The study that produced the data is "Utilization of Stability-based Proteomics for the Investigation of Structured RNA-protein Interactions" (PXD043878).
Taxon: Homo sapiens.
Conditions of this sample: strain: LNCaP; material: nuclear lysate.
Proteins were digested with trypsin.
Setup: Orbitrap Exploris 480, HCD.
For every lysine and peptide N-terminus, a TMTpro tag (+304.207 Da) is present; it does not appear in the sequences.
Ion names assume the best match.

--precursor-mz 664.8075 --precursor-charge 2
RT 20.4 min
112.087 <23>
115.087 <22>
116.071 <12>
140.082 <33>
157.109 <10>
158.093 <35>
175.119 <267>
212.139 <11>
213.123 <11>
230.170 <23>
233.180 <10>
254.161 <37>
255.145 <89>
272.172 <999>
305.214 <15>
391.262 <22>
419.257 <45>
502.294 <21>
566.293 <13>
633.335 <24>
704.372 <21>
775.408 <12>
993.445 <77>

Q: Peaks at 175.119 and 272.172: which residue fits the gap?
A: A residue mass of 97.053, that of proline (P), matches the observed gap of 97.053.

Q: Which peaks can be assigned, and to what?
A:
  112.09 R-NH3 immonium
  157.11 y1-H2O+
  158.09 y1-NH3+
  175.12 y1+
  254.16 y2-H2O+
  255.15 y2-NH3+
  272.17 y2+
  305.21 cleaved tag
  391.26 a1+
  419.26 b1+
  502.29 b2-CH4SO+
  566.29 b2+
  633.34 b3-CH4SO+
  704.37 b4-CH4SO+
  775.41 b5-CH4SO+
  993.45 b7-CH4SO+

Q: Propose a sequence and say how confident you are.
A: NM[Oxidation]MAACDPR [95%]

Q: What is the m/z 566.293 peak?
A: m/z 566.293 is b2+: the first 2 residues (NM), charge 1+.